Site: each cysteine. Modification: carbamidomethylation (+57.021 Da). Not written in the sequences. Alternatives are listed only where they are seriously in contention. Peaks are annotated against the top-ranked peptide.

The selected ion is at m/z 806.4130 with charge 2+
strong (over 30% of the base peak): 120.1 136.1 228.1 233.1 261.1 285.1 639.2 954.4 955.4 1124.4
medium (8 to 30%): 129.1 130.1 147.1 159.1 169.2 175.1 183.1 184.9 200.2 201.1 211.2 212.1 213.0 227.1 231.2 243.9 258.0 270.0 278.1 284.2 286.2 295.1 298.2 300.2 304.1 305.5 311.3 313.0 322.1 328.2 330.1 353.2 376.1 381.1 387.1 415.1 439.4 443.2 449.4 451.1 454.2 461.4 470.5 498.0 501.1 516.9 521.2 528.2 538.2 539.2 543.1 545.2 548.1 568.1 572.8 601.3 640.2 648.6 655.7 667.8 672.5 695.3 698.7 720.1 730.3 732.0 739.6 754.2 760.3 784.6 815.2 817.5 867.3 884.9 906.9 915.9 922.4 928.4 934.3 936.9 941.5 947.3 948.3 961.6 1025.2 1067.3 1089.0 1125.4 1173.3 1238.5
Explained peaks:
175.1 → y1
322.1 → y2
451.1 → y3
639.2 → y5
754.2 → y6
867.3 → y7
954.4 → y8
1067.3 → y9
1124.4 → y10
1238.5 → y11
261.1 → b2
545.2 → b5
304.1 → y2-H2O
528.2 → b5-NH3
233.1 → a2
955.4 → y8 13C
1125.4 → y10 13C
Proposed sequence: FLLNGISIDGMEFR 99%
Modified residues: none
Theoretical neutral mass: 1610.8127 Da
Precursor mass error: -0.8 ppm
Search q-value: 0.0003
Neutral mass: 1610.811 Da
Order not shown by the fragments: F1-L2, G10-M11

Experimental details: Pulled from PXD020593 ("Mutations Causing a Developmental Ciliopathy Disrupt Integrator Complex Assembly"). The study covers Drosophila melanogaster and Homo sapiens. For digestion, trypsin was used. The data come from Orbitrap Fusion. Fragment tolerance: 0.5 m/z.